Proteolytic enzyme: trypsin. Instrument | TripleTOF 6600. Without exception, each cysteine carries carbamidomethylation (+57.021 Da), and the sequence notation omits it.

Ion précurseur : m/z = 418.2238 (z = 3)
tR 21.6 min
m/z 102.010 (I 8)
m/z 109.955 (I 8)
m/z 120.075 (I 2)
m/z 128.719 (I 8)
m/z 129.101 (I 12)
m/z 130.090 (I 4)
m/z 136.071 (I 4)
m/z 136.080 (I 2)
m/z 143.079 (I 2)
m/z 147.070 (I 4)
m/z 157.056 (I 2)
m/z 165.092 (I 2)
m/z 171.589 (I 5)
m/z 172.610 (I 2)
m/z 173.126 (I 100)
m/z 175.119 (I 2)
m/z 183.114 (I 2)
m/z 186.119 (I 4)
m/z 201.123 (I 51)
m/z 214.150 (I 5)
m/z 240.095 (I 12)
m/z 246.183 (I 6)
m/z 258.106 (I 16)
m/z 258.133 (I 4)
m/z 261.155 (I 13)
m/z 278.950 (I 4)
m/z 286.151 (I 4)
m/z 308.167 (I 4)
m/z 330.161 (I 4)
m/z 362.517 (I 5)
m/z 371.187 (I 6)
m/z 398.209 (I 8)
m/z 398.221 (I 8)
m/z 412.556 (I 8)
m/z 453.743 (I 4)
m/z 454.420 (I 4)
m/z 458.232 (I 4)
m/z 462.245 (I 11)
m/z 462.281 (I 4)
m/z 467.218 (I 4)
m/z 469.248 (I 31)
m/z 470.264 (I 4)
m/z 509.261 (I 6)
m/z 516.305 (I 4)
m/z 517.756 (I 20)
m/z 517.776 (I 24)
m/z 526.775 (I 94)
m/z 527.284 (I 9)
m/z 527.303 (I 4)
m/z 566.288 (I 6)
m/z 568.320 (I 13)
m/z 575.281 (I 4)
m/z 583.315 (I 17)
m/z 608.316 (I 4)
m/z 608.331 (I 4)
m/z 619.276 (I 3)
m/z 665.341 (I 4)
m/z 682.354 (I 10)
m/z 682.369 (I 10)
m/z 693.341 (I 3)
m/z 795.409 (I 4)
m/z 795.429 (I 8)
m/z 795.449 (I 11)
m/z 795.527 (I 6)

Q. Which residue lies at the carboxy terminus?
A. Lysine, K.

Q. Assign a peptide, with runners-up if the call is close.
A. SLEQLNVAHNK, 90%

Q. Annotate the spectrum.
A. 173.126 a2; 526.775 y9++; 201.123 b2; 469.248 y4; 517.776 y9-H2O++; 583.315 y10++; 258.106 EQ internal; 261.155 y2; 568.320 y5; 129.101 y1-H2O; 240.095 EQ-H2O internal; 462.245 y8++; 795.449 y7; 682.369 y6; 527.284 y9++ M+1; 398.209 y3; 398.221 y7++; 412.556 p-NH3+++; 371.187 LEQ internal; 130.090 y1-NH3; 308.167 VAH internal; 330.161 b3; 453.743 y8-NH3++; 458.232 b4; 665.341 y6-NH3; 183.114 b2-H2O

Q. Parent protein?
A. Leucine-rich repeat extensin-like protein 6 (VitviT2T_006547, A0ABY9BWL3), residues 283 to 293 (shared; other genes: 2).

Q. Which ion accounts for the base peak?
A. m/z 173.126 is due to a2, that is, the first 2 residues (SL), charge 1+, minus CO.

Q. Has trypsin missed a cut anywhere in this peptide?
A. No missed sites.

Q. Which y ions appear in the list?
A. y2, y3, y4, y5, y6, y7, y8, y9 and y10.